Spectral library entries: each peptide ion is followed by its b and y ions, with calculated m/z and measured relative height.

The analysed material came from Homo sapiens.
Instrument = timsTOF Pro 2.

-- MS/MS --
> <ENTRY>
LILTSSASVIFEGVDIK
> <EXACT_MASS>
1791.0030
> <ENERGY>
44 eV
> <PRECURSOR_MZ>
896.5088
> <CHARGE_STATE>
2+
MZ;Intensity;ion
227.175;1000;b2
340.259;343;b3
375.224;536;y3
441.307;814;b4
528.339;664;b5
531.314;264;y5
615.371;543;b6
660.356;64;y6
686.408;286;b7
773.440;450;b8
807.425;900;y7
920.509;914;y8
1019.577;379;y9
1106.609;307;y10
1177.646;529;y11
1264.678;79;y12
1351.710;307;y13
1452.758;643;y14
1565.842;322;y15

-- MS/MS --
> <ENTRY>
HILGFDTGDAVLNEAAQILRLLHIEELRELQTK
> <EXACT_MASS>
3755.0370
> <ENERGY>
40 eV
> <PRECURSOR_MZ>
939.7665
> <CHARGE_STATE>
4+
MZ;Intensity;ion
251.150;1000;b2
364.234;425;b3
514.246;844;b10++
568.324;323;b5
573.312;760;y9++
620.322;305;b12++
683.351;132;b6
698.383;964;y11++
784.399;521;b7
933.473;539;b18++
946.060;192;y15++
956.447;359;b9
1027.484;305;b10
1066.631;712;y17++
1126.553;60;b11
1181.150;695;b22++
1315.753;509;y22++
1395.759;120;y11

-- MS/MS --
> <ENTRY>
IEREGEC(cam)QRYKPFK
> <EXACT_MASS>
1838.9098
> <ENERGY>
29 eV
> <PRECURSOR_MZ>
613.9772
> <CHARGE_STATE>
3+
MZ;Intensity;ion
294.181;646;y2
725.349;1000;b11++
838.493;731;y6
847.409;554;b13++
1321.595;615;b10

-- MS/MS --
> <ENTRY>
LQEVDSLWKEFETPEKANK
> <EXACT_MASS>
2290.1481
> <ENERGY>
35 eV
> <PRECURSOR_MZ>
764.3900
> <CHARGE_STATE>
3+
MZ;Intensity;ion
242.150;347;b2
332.193;272;y3
343.695;372;y6++
371.193;539;b3
394.219;471;y7++
458.740;217;y8++
470.261;266;b4
532.275;461;y9++
585.288;254;b5
589.330;238;y5
614.814;378;b10++
660.843;359;y11++
672.320;170;b6
686.383;440;y6
752.870;214;b12++
753.883;229;y12++
787.431;167;y7
810.425;303;y13++
851.920;285;b14++
853.941;344;y14++
911.455;833;y15++
916.473;118;y8
960.989;337;y16++
971.483;127;b8
1025.510;1000;y17++
1063.542;189;y9
1073.029;96;b18++
1089.539;204;y18++
1192.584;37;y10
1320.679;170;y11
1506.759;260;y12